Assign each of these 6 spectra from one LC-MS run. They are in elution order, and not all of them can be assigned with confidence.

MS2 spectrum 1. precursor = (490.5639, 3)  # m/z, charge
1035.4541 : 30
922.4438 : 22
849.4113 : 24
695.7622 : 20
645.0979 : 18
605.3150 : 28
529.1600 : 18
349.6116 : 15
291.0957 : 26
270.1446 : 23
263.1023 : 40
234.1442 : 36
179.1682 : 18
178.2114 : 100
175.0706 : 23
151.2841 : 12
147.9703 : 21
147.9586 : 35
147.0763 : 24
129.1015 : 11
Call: SSIFDADEEK[GG]SK
Confidence: highly likely, 90%
Bond coverage: 3 of 11
What each peak is:
129.1015 → y1-H2O
147.0763 → a2
175.0706 → b2
234.1442 → y2
270.1446 → b3-H2O
1035.4541 → y8

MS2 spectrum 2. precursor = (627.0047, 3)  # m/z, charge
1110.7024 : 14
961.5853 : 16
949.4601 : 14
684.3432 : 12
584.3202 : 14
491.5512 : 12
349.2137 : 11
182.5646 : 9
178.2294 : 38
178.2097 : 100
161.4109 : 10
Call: APEMVNLYSGK[GG]IITTK
Confidence: about even, 55%
Competing matches: APEMVNLYSGKIITTK[GG], less likely, 5%; another sequence or form, about even, 40%
The peaks do not settle the modification site.
What each peak is for the first candidate:
349.2137 → y3
961.5853 → y8

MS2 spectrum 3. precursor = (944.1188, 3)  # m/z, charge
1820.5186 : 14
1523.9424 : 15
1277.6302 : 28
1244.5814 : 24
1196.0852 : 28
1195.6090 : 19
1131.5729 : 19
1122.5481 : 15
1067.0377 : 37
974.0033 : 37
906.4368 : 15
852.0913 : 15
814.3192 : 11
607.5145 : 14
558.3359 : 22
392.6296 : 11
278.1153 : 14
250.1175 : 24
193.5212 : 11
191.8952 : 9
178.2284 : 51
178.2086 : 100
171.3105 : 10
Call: NYYEQWGK[GG]LTDC[Carbamidomethyl]VVMRDPASKR
Confidence: about even, 60%
Competing matches: another sequence or form, about even, 40%
What each peak is:
250.1175 → a2
278.1153 → b2
558.3359 → y5
974.0033 → y16++
1067.0377 → y17++
1122.5481 → y18-NH3++
1195.6090 → y19++

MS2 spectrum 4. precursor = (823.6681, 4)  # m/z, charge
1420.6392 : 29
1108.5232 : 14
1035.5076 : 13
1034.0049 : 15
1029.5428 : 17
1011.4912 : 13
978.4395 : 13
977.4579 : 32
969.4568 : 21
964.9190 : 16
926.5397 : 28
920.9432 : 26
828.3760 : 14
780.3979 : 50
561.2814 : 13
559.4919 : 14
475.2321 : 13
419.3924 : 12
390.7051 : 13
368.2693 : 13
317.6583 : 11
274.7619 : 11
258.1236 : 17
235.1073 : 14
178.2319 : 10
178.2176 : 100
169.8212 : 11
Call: LGVTANDVK[GG]NVIIWGNHSSTQYPDVNHAK
Confidence: about even, 60%
Competing matches: another sequence or form, about even, 40%
What each peak is:
390.7051 → y7++
780.3979 → y7
977.4579 → y17++
1034.0049 → y18++

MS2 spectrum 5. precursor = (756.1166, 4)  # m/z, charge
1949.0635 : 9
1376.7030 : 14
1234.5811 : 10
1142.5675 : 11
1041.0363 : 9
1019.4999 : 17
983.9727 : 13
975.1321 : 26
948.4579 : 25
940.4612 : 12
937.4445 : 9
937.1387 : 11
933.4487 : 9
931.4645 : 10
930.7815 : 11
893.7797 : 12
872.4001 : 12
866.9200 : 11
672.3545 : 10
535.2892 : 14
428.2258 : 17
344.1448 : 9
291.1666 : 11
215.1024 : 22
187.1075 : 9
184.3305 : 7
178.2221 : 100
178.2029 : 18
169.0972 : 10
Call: VDEFVTHNLSFDEINK[GG]AFELMHSGK
Confidence: highly likely, 90%
Bond coverage: 10 of 24
What each peak is:
187.1075 → a2
215.1024 → b2
291.1666 → y3
344.1448 → b3
428.2258 → y4
672.3545 → y6
866.9200 → y14++
872.4001 → b15-NH3++
931.4645 → y15-H2O++
940.4612 → y15++
948.4579 → y8
983.9727 → y16++
1019.4999 → y9

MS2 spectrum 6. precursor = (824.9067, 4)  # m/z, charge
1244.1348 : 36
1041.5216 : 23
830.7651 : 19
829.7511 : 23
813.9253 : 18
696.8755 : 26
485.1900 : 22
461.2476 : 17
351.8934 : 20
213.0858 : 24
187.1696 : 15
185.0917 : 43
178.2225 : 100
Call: DPPEEEIPFC[Carbamidomethyl]TLK[GG]SFPAAIEHTIQWAR
Confidence: about even, 60%
Competing matches: another sequence or form, about even, 40%
What each peak is:
185.0917 → a2
213.0858 → b2
485.1900 → internal-PEEE
696.8755 → y12++
813.9253 → y14++
829.7511 → y20+++
1041.5216 → b26+++
1244.1348 → y20++

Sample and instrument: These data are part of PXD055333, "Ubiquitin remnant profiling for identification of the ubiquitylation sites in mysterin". Organism: Homo sapiens. Conditions of this sample: strain: HEK293T; material: cells; genotype: mysterin RING finger and RZ finger mutant (H4014N/H4509A) overexpression; extract: K-ε-GG ubiquitin remnant peptide enrichment. Cleaved with trypsin. Which instrument and fragmentation? Orbitrap Fusion Lumos and HCD.